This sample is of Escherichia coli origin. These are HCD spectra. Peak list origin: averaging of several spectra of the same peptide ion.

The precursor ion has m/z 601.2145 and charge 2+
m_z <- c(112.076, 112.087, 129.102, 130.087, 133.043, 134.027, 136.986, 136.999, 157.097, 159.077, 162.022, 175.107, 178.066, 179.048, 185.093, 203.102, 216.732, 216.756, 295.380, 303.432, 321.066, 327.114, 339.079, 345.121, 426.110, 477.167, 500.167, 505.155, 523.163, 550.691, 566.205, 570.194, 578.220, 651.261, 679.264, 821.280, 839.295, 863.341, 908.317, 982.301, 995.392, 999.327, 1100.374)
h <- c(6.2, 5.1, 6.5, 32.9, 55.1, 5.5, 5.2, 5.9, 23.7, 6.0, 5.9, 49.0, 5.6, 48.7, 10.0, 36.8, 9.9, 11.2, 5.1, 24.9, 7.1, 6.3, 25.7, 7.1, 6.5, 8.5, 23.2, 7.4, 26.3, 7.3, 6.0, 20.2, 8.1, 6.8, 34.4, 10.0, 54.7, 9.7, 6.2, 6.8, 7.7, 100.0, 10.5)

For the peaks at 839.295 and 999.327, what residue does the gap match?
The residue matching the gap of 160.032 is cysteine (C) with carbamidomethylation, residue mass 160.031.

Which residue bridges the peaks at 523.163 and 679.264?
Taking the difference yields 156.101, in agreement with arginine (R), residue mass 156.101.

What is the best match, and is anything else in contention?
#1 TTC[+57.0215]C[+57.0215]RPSC[+57.0215]C[+57.0215], probability 0.99

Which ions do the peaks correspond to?
179.05 -> y1 | 339.08 -> y2 | 426.11 -> y3 | 839.30 -> y6 | 999.33 -> y7 | 500.17 -> y7 2+ | 1100.37 -> y8 | 550.69 -> y8 2+ | 203.10 -> b2 | 523.16 -> b4 | 679.26 -> b5 | 863.34 -> b7 | 321.07 -> y2-H2O | 821.28 -> y6-H2O | 982.30 -> y7-NH3 | 185.09 -> b2-H2O | 345.12 -> b3-H2O | 505.16 -> b4-H2O | 175.11 -> a2 | 651.26 -> a5 | 477.17 -> int. C[+57.0215]C[+57.0215]R | 578.22 -> int. TC[+57.0215]C[+57.0215]R | 112.09 -> Imm-R-NH3 | 133.04 -> Imm-C(cam)